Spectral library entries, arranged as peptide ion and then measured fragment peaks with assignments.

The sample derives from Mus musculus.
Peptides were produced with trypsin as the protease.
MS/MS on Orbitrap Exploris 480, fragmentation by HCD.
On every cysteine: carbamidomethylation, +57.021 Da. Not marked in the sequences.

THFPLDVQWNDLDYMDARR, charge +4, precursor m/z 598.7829
110.071 274 immonium H
120.081 999 immonium F
129.102 228
130.065 171
136.076 232 immonium Y
147.113 152
159.092 599 immonium W
170.060 120
175.119 315 y1
185.165 220
187.108 97
201.124 98
201.632 114 y3(2+)
204.134 154
213.160 93
227.792 167
228.134 122 int. VQ
230.078 99 int. ND
239.114 495 b2
253.092 224
267.150 108
317.219 105
326.171 99 int. PLD
329.182 104
340.166 144
348.679 141
386.181 824 b3
402.258 206 y3
406.197 656 y6(2+)
410.179 182
413.199 94
431.260 113
463.713 127 y7(2+)
473.240 169 int. FPLD
486.736 91
500.255 92 y4-17
520.252 513 y8(2+)
532.310 329
577.764 208 y9(2+)
596.319 147 b5
626.275 166 y10-17(2+)
631.297 104 y5-17
634.786 470 y10(2+)
645.394 223
646.396 332
669.312 91
711.345 573 b6
719.317 96 y11-17(2+)
727.827 712 y11(2+)
783.342 338 y12-17(2+)
791.861 151 y12(2+)
792.461 99
793.475 231
794.501 138
795.469 86
810.417 188 b7
811.399 135
849.428 171
853.394 86
909.384 139 y7-17
938.470 110 b8
939.500 93
940.531 163
941.537 178
Confidence in the match: very high

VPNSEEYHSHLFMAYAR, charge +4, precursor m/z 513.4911
110.071 787 immonium H
120.081 818 immonium F
129.066 114
129.102 999
130.086 211
136.075 386 immonium Y
141.102 85
143.118 140
147.113 280
157.133 142
159.092 91
169.097 85
169.134 161 a2
171.113 115
173.128 338
175.119 398 y1
185.129 86
197.128 298 b2
201.123 117
212.103 97
215.139 168
216.125 72
217.135 122
225.098 86
226.119 78
228.134 219
232.140 182
233.132 144
245.129 78
313.223 135
391.749 157
392.192 94 y3-17
392.717 95
409.219 147 y3
422.168 84
428.263 251
480.257 347 y4
501.250 75
502.267 222
503.257 148
520.281 86
527.228 195
527.332 73
532.285 148
541.217 156
575.770 136
583.765 76
611.297 335 y5
615.356 97
622.286 199
628.386 85
677.857 169
685.397 595
713.374 139
758.359 216 y6
759.353 161
782.419 222
837.396 87
855.505 80
871.441 135 y7
912.526 245
1008.510 71 y8
1095.544 105 y9
1123.567 79
Confidence in the match: very high

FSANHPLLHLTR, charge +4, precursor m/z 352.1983
110.071 396 immonium H
110.081 11
120.081 999 immonium F
129.102 20
130.086 13
131.081 142 int. SA-28
147.113 17
158.092 13 y1-17
159.076 44 int. SA
159.092 14
162.092 23
175.119 76 y1
183.149 84 int. PL-28
186.087 13 int. AN
197.128 22 int. LT-18
207.088 13
207.113 29 a2
211.144 60 int. PL
215.139 12 int. LT
222.123 12
223.156 14 int. LH-28
224.114 21 int. NH-28
227.810 11
235.082 56
235.118 22 int. HP
251.149 26 int. LH
252.109 63 int. NH
260.197 13
263.657 105 y4(2+)
276.166 76 y2
306.118 12
320.201 31 y5(2+)
323.146 16 int. ANH
324.228 16 int. PLL
329.534 18 y8(3+)
330.192 15
342.728 19
356.200 24
367.549 13 y9(3+)
376.741 21 y6(2+)
382.182 34
385.552 20
389.250 186 y3
410.177 29 int. SANH
414.898 11
420.240 28 y11(3+)
425.268 130 y7(2+)
460.265 16
461.287 21 int. HPLL
484.794 33 y8-18(2+)
493.797 22 y8(2+)
509.281 14 y4-17
526.309 162 y4
542.302 12 y9-17(2+)
550.817 14 y9(2+)
603.286 11
605.375 16
620.316 33
639.394 108 y5
705.408 17
716.378 11
733.400 28
752.474 59 y6
849.529 159 y7
Confidence in the match: very high

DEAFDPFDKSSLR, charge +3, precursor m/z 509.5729
110.071 94
120.081 320 immonium F
129.102 184
130.065 286
130.085 73
136.075 95
142.123 58
143.117 70
147.113 145
158.093 71 y1-17
159.091 136
170.060 602
173.128 136
175.119 318 y1
181.060 71
187.144 999
190.068 283
191.118 73
201.123 135
215.139 124
217.080 150 a2
229.119 68
244.092 85
245.075 111 b2
255.149 508
258.130 160
260.196 67
283.144 86
303.152 460
304.159 73
324.171 106
347.228 189
352.164 91
357.176 124
370.173 80
387.197 73
397.208 94
405.210 76
435.211 110
446.298 76
462.270 57 y4
475.259 262 y8(2+)
488.246 97
500.748 82
536.248 186
559.382 61
590.359 77 y5
601.326 84
644.338 84
649.333 191
670.352 75
674.414 86
688.361 960 y6-17
705.396 95 y6
718.353 75
736.365 180
746.350 98
785.444 132
801.436 65
802.465 200
831.438 114
849.450 258
852.458 71 y7
949.509 88 y8
Confidence in the match: very high

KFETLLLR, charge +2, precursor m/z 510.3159
110.071 202
113.035 62
120.081 427 immonium F
129.066 265
129.102 780
130.086 216
136.076 305
141.102 154
147.113 144
157.133 58
158.093 55 y1-17
159.092 66
169.097 131
171.076 97
171.113 174
172.071 62
173.055 108
175.120 469 y1
181.061 69
187.087 54
188.103 72
197.128 57
199.071 91
199.107 72
200.139 96
207.112 53
213.123 86
214.640 56
215.139 62
216.098 857
234.146 63
258.141 68
260.139 121
276.134 81
284.160 206
286.151 118
303.177 107
326.181 54
329.181 85
331.198 67
389.221 53
390.198 57
399.237 53
416.261 175
431.233 57
492.258 114
526.314 57
527.296 84
544.320 470
585.313 76
588.334 65
615.419 114 y5
631.379 55
674.365 62
691.388 999
732.378 261
744.462 271 y6
802.374 73
804.472 447
891.529 344 y7
894.484 54
901.500 58
918.513 59
929.490 66
Confidence in the match: very high